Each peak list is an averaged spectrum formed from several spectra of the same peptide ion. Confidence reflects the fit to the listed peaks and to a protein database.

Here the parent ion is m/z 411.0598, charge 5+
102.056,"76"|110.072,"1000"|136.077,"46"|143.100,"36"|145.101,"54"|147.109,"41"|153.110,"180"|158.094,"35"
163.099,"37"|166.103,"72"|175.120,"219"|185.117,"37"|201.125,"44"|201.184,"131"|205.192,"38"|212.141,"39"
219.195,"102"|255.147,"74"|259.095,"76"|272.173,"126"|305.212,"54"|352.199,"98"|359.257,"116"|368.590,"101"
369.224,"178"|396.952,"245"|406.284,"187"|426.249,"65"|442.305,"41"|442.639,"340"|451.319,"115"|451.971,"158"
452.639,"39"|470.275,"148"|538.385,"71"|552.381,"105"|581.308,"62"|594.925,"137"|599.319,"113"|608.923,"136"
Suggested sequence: [iTRAQ8plex]-K[iTRAQ8plex]RPLLHVETPPR
Confidence in the match: near certain
Calculated monoisotopic mass: 2050.2625 Da
Cleavages seen: 8 of 11
Protein's organism: Escherichia coli
Ions assigned:
110.07 → immonium H
175.12 → y1
406.28 → b5+++
369.22 → y3
451.97 → b6+++
470.28 → y4
608.92 → b5++
272.17 → y2
599.32 → y5
552.38 → b4++
368.59 → b4+++
352.20 → y3-NH3
102.06 → immonium E
255.15 → y2-NH3
581.31 → y5-H2O
305.21 → cleaved tag
185.12 → y3++
158.09 → y1-NH3

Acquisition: The specimen is from Escherichia coli. The data were collected using HCD fragmentation.